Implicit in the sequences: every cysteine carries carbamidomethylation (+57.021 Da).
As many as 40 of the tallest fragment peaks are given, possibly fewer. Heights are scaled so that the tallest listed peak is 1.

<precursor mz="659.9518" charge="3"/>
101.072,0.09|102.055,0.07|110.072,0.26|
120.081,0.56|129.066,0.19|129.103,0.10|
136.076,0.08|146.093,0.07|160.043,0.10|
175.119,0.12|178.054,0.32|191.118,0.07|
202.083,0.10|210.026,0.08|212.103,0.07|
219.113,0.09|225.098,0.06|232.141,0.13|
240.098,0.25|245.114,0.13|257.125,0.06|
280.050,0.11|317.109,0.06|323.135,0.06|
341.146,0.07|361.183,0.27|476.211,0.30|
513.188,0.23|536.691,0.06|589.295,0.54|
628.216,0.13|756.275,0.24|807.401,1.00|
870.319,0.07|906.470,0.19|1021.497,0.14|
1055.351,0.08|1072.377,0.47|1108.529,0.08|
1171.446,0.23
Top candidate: HSCQN(+0.98)QNSDVFALDEGR
Est. probability: 95%
PTMs: deamidation on N5
Elemental formula: C79H120N26O32S
Calculated monoisotopic mass: 1976.8283 Da
Error: +2.7 ppm
Protein match: Zinc finger and BTB domain-containing protein 2 (ZBTB2, Q8N680)
Species: Homo sapiens
Neutral mass: 1976.834 Da
Order taken from the database: H1-S2, C3-Q4, F11-A12
Interpreted peaks:
- Imm-Q, 101.072
- Imm-E, 102.055
- Imm-H, 110.072
- Imm-F, 120.081
- y1+, 175.119
- int. FA-CO, 191.118
- int. NS, 202.083
- int. FA, 219.113
- b2+, 225.098
- y2+, 232.141
- int. NSD, 317.109
- y3+, 361.183
- y4+, 476.211
- b4+, 513.188
- b9++, 536.691
- y5+, 589.295
- b5+, 628.216
- b6+, 756.275
- y7+, 807.401
- b7+, 870.319
- y8+, 906.470
- y9+, 1021.497
- b9-NH3+, 1055.351
- b9+, 1072.377
- y10+, 1108.529
- b10+, 1171.446

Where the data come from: Species of origin: Homo sapiens. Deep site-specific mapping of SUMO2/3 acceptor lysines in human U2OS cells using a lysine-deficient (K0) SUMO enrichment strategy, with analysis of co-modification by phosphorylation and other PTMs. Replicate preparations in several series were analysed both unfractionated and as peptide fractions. The sample: strain: U2OS; material: cells; method: Q Exactive HF. Proteins were digested with trypsin. Fragmentation type: HCD.